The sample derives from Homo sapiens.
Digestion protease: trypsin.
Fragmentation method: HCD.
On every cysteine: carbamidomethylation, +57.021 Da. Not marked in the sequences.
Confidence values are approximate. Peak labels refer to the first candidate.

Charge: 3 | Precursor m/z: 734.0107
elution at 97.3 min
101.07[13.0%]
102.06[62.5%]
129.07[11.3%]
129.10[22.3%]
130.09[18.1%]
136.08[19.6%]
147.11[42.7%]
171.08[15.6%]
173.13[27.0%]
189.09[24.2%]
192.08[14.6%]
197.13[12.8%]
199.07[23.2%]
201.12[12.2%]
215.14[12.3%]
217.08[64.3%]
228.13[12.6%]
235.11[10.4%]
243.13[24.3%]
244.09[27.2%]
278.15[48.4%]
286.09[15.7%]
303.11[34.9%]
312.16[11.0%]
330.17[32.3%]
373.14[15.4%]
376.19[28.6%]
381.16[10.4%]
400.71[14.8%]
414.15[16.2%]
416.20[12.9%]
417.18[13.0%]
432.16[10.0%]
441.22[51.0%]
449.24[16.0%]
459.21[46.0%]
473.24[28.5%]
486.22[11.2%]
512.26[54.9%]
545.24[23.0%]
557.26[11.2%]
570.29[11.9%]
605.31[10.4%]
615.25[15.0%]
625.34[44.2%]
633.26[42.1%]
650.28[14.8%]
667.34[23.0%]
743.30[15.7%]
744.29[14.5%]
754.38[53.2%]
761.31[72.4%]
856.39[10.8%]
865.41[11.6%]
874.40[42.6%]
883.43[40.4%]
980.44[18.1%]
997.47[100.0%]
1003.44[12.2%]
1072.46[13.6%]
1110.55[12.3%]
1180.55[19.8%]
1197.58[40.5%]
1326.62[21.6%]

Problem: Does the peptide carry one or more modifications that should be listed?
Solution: The answer is yes: carbamylation on the N-terminus.

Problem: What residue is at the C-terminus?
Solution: That is lysine (K).

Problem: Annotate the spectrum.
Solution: y1+ 147.11, y2+ 278.15, y3+ 441.22, y4+ 512.26, y5+ 625.34, y6+ 754.38, y7+ 883.43, y8+ 997.47, y9+ 1110.55, y10+ 1197.58, y11+ 1326.62, b5+ 633.26, b6+ 761.31, b7+ 874.40, b8+ 1003.44, y1-H2O+ 129.10, y1-NH3+ 130.09, y7-H2O+ 865.41, y8-NH3+ 980.44, y10-NH3+ 1180.55, b5-H2O+ 615.25, b6-H2O+ 743.30, b6-NH3+ 744.29, b7-H2O+ 856.39, b9-H2O+ 1072.46, internal SL-CO 173.13, internal ES-CO 189.09, internal ES-H2O 199.07, internal SL 201.12, internal LE-CO 215.14, internal ES 217.08, internal LN 228.13, internal AY 235.11, internal LE 243.13, internal NE 244.09, internal IES-H2O 312.16, internal IES 330.17, internal NEE 373.14, internal LNEE 486.22, imm(Q) 101.07, imm(E) 102.06, imm(Y) 136.08

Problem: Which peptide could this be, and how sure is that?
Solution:
1. (carb)-TDLEMQIESLNEELAYMK (prob. 99%)